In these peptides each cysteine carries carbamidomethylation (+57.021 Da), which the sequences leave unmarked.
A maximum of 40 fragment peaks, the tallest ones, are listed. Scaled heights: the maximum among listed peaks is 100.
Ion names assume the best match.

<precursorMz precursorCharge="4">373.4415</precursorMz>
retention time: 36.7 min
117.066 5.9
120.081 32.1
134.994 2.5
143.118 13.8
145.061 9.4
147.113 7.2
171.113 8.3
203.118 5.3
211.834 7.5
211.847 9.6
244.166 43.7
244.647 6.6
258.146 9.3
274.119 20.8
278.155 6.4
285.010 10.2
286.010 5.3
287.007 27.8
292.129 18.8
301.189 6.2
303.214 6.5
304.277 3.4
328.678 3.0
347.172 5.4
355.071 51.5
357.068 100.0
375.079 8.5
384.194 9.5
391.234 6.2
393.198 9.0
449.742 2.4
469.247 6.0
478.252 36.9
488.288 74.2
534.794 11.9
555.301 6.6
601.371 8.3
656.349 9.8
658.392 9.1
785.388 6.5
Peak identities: 147.113 -> y1+ | 303.214 -> y2+ | 555.301 -> y4+ | 278.155 -> y4++ | 656.349 -> y5+ | 328.678 -> y5++ | 785.388 -> y6+ | 393.198 -> y6++ | 449.742 -> y7++ | 478.252 -> y8++ | 534.794 -> y9++ | 145.061 -> b2+ | 292.129 -> b3+ | 384.194 -> y6-H2O++ | 469.247 -> y8-H2O++ | 274.119 -> b3-H2O+ | 117.066 -> a2+ | 120.081 -> imm F
Hits: {"GSFMLGLETHDRK": "99%"}
Modified residues: none
Theoretical neutral mass: 1489.7347 Da
Share of listed intensity explained: 33%
Bond coverage: 10 of 12
Protein match: COP9 signalosome complex subunit 5 (COPS5, Q92905)
Location: 283-295
Taxon: Homo sapiens
Observed mass: 1489.737 Da

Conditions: Organism of origin: Homo sapiens. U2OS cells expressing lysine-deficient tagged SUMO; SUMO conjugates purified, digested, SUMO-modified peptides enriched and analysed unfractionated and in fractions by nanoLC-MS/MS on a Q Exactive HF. Proteins were cut into peptides with trypsin. Fragment ions were generated by HCD.